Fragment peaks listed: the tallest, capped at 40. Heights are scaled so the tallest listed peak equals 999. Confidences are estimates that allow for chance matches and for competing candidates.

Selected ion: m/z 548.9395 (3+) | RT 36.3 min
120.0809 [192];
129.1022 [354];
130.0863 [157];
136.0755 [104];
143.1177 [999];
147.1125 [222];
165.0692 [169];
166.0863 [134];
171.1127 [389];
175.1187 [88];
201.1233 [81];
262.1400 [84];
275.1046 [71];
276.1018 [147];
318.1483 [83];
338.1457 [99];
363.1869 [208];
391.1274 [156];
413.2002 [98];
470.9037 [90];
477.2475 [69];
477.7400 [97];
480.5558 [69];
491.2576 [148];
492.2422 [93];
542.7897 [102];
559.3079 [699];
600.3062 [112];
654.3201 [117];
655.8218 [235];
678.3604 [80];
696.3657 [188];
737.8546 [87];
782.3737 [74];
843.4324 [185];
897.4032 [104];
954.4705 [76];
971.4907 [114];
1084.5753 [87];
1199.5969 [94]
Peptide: AVM(ox)QDIQFHPVTDK, 99%
PTMs: oxidation on M3 | Elemental formula: C72H113N19O23S | Theoretical neutral mass: 1643.7977 Da | Mass error: -0.7 ppm | Cleavages seen: 11 of 13 | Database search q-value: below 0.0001 | Measured neutral mass: 1643.797 Da | Order not fixed by the main ion series: A1-V2, P10-V11
Peaks accounted for:
120.0809 [192] (immonium F);
129.1022 [354] (y1-H2O);
130.0863 [157] (y1-NH3);
136.0755 [104] (none);
143.1177 [999] (a2);
147.1125 [222] (y1);
165.0692 [169] (none);
166.0863 [134] (none);
171.1127 [389] (b2);
175.1187 [88] (none);
201.1233 [81] (internal VT);
262.1400 [84] (y2);
275.1046 [71] (none);
276.1018 [147] (internal M(ox)Q);
318.1483 [83] (b3);
338.1457 [99] (none);
363.1869 [208] (y3);
391.1274 [156] (internal M(ox)QD);
413.2002 [98] (internal PVTD);
470.9037 [90] (none);
477.2475 [69] (y8-H2O(2+));
477.7400 [97] (y8-NH3(2+));
480.5558 [69] (none);
491.2576 [148] (none);
492.2422 [93] (none);
542.7897 [102] (y9(2+));
559.3079 [699] (y5);
600.3062 [112] (y10(2+));
654.3201 [117] (none);
655.8218 [235] (y11-NH3(2+));
678.3604 [80] (y6-H2O);
696.3657 [188] (y6);
737.8546 [87] (y12(2+));
782.3737 [74] (none);
843.4324 [185] (y7);
897.4032 [104] (none);
954.4705 [76] (y8-NH3);
971.4907 [114] (y8);
1084.5753 [87] (y9);
1199.5969 [94] (y10)

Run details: Source species: Maribacter sp. MAR_2009_72. Conditions of this sample: strain: MAR_2009_72 (DSM 29384); material: cells; medium: HaHa_100V with 0.3 g/L casamino acids; treatment: galactose; dose: 2 g/L; time: harvest at OD600 0.25. The protease used was trypsin. Instrument used: Q Exactive HF. Fragmentation used: HCD.